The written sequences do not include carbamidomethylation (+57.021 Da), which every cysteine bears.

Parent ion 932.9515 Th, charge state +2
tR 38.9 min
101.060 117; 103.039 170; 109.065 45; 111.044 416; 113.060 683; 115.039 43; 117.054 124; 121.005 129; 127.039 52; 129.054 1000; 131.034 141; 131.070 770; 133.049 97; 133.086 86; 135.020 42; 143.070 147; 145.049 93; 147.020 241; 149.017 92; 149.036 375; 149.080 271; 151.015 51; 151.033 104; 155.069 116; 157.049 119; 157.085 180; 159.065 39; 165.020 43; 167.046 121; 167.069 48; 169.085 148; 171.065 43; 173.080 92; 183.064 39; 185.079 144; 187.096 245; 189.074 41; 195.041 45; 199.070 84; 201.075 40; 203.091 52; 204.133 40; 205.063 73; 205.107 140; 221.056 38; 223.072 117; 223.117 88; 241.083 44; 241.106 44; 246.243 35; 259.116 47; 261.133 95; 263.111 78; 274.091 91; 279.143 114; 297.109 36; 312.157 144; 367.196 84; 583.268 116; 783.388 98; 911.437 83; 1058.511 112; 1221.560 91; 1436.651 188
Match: ESLVSQYFQTVTDYGK (probable)
Precursor error: -0.3 ppm
Intensity explained: 12%
Source protein: Apolipoprotein A-II (APOA2, P02652)
Residues: 31-46
Taxon: Homo sapiens
Measured neutral mass: 1863.888 Da
Residues whose order the peaks leave open: E1-V4, S5-Q6, T10-V11, T12-D13, G15-K16
Annotation: 199.070: b2-H2O, 204.133: y2, 312.157: b3-H2O, 367.196: y3, 583.268: y5, 783.388: y7, 911.437: y8, 1058.511: y9, 1221.560: y10, 1436.651: y12

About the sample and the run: Sample organism: Homo sapiens. Recorded for this sample: material: high density lipoprotein (HDL) particles; clinical group: healthy control; fraction: SCX salt step 50 mM; method: 2D SCX/RP LC-MS/MS, Q Exactive. Precursors were fragmented using HCD.